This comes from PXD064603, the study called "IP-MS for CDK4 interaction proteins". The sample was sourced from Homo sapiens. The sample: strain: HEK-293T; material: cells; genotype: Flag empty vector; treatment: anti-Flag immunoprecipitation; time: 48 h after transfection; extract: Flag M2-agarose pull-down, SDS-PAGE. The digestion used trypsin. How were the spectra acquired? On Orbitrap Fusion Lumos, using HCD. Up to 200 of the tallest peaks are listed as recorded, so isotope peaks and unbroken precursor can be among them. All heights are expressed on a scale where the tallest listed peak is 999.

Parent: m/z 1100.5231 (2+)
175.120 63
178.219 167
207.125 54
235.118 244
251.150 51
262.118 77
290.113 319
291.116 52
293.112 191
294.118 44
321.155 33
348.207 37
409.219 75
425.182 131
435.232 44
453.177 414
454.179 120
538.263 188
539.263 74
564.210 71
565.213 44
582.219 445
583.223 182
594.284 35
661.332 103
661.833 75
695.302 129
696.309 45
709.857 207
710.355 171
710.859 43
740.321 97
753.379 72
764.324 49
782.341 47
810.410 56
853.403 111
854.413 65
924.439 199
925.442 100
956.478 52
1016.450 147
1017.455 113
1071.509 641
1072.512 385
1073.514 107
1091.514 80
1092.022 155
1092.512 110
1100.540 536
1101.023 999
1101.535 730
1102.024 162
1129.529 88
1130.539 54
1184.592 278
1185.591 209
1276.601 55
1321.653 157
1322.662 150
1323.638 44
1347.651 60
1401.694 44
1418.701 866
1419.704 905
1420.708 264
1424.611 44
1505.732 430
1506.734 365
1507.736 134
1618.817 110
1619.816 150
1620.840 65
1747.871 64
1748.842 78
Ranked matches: {"[Formyl]-NFYELSPHIFALSDEAYR": "90%"}
PTMs: formylation on the N-terminus
Calculated mass: 2199.0273 Da
Precursor error: +2.0 ppm
Explained intensity: 82%
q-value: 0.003
Protein: Unconventional myosin-Ib (MYO1B, O43795)
Protein's organism: Homo sapiens
Peak assignments:
- y1, 175.120
- internal-PH-CO, 207.125
- internal-PH, 235.118
- internal-HI, 251.150
- a2, 262.118
- b2, 290.113
- b2 isotope, 291.116
- internal-YE, 293.112
- internal-YE isotope, 294.118
- y2-NH3, 321.155
- y3, 409.219
- a3, 425.182
- internal-LSPH, 435.232
- b3, 453.177
- b3 isotope, 454.179
- y4, 538.263
- y4 isotope, 539.263
- b4-H2O, 564.210
- b4-H2O isotope, 565.213
- b4, 582.219
- b4 isotope, 583.223
- y11 2+, 661.332
- y11 2+ isotope, 661.833
- b5, 695.302
- b5 isotope, 696.309
- y12 2+, 709.857
- y12 2+ isotope, 710.355
- y12 2+ 2nd isotope, 710.859
- y6, 740.321
- y13 2+, 753.379
- b6-H2O, 764.324
- b6, 782.341
- y7, 853.403
- y7 isotope, 854.413
- y8, 924.439
- y8 isotope, 925.442
- b8, 1016.450
- b8 isotope, 1017.455
- y9, 1071.509
- y9 isotope, 1072.512
- y9 2nd isotope, 1073.514
- parent-H2O 2+, 1091.514
- parent-NH3 2+, 1092.022
- a9, 1101.535
- b9, 1129.529
- b9 isotope, 1130.539
- y10, 1184.592
- y10 isotope, 1185.591
- b10, 1276.601
- y11, 1321.653
- y11 isotope, 1322.662
- b11, 1347.651
- y12-NH3, 1401.694
- y12, 1418.701
- y12 isotope, 1419.704
- y12 2nd isotope, 1420.708
- y13, 1505.732
- y13 isotope, 1506.734
- y13 2nd isotope, 1507.736
- y14, 1618.817
- y14 isotope, 1619.816
- y15, 1747.871